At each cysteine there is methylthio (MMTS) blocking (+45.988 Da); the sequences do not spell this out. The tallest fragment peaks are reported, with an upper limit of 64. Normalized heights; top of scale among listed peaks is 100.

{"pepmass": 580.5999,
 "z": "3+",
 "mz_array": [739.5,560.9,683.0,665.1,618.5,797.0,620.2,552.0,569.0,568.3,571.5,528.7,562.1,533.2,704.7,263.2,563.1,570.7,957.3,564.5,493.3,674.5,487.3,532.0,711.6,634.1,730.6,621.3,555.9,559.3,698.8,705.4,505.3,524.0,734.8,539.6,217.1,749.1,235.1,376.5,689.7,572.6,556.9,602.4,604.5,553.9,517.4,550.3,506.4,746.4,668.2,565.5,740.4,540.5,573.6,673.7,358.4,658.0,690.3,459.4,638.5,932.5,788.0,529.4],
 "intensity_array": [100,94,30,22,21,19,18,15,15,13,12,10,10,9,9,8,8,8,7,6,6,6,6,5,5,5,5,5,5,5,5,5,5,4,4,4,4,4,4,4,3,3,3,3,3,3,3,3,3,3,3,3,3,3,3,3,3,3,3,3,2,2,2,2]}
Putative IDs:
* FDLEDPKNFTNEDR, probability 99%
Modified residues: none
Calculated mass: 1738.7798 Da
Share of listed intensity explained: 55%
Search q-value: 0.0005
Protein: Iron-sulfur cluster assembly 2 homolog, mitochondrial (BEMITA_LOCUS13986, A0A9P0CFN2)
Position in protein: 71-84
Measured neutral mass: 1738.778 Da
Order not fixed by the main ion series: P6-F9, N11-R14
Ion assignments: y4 533.2; y5 +T 634.1; y9^2 560.9; y10^2 +D 618.5; y11^2 +E 683.0; y12^2 +L 739.5; y13^2 +D 797.0; b2 +FD 263.2; b5 +LED 620.2; y9-H2O^2 552.0; a2 235.1; b5 iso1 621.3

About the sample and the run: The material is from Bemisia tabaci. Sample details: material: whole adult insects; medium: cotton seedlings. The digesting enzyme was trypsin. Instrument = LTQ Orbitrap Velos. The fragment scans are low resolution (about ±0.5 m/z).